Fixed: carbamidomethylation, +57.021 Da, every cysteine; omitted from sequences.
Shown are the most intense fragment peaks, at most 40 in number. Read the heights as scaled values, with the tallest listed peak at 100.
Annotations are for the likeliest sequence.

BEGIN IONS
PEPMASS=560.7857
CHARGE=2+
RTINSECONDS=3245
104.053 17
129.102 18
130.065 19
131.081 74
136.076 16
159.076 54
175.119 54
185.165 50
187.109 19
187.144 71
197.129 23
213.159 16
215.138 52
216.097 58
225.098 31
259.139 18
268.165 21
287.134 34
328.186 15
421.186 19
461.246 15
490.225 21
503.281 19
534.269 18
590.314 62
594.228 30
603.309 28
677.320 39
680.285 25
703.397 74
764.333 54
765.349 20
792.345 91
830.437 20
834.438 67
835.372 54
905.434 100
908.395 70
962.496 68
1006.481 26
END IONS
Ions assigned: 104.053 imm. M, 129.102 y1-H2O, 131.081 a2, 159.076 b2, 216.097 b3, 259.139 a4, 287.134 b4, 503.281 y5, 590.314 y6, 703.397 y7, 834.438 y8, 962.496 y10
Best candidate: SAGAMLSGEVAK (prob. 0.99)
PTMs: none; Monoisotopic mass: 1119.5594 Da; Precursor mass error: -2.3 ppm; Share of listed intensity explained: 36%; Cleavages seen: 6 of 11; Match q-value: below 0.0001; Residues whose order the peaks leave open: S1-A2, G8-K12
Probable co-eluting peptide: LTLDDTASGAR (2+), giving 175.119 y1, 215.138 b2, 461.246 y5, 677.320 y7, 792.345 y8, 905.434 y9, 1006.481 y10

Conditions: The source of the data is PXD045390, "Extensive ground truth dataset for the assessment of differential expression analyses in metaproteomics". Peptides were generated by digestion with trypsin. Run on Orbitrap Exploris 480, fragmented with HCD.